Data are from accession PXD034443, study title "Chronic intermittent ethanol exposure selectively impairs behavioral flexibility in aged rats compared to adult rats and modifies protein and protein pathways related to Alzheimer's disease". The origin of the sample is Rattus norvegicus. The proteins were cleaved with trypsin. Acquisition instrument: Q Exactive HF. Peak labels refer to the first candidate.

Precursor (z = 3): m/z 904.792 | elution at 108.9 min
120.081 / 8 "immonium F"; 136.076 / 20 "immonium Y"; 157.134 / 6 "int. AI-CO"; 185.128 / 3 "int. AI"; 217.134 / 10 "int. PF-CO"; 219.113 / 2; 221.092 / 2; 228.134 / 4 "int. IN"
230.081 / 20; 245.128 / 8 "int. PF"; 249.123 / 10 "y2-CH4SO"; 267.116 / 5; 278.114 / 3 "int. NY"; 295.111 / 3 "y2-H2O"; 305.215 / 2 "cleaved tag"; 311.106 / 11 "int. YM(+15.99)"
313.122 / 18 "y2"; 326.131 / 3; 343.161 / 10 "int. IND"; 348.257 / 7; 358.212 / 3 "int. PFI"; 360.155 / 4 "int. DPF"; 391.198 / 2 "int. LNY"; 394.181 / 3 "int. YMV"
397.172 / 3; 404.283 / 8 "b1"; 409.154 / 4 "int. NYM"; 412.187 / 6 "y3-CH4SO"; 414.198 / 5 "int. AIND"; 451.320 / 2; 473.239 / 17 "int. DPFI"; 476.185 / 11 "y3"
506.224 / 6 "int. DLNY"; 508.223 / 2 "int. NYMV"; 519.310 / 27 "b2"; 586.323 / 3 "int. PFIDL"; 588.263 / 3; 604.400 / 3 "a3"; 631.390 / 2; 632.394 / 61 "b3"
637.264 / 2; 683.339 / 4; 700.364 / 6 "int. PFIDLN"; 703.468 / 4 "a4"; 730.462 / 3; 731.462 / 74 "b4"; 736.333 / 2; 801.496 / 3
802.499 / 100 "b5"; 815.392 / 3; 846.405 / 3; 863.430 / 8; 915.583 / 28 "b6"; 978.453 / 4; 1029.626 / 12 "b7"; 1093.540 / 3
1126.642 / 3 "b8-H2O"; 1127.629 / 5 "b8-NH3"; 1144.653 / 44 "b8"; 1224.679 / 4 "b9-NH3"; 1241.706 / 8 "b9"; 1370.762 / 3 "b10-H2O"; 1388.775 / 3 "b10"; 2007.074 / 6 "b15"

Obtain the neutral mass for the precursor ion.
2711.354 Da. Working: subtract the proton mass 1.00728 from the m/z, then multiply by 3.

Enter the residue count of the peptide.
Peptide length = 20 residues.

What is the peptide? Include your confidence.
(+304.21)-VDIVAINDPFIDLNYMVYM(+15.99)F, 99%

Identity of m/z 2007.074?
Ion b15 is the peak at m/z 2007.074: the first 15 residues (VDIVAINDPFIDLNY), charge 1+.

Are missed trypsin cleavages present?
No.

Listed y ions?
y2 and y3.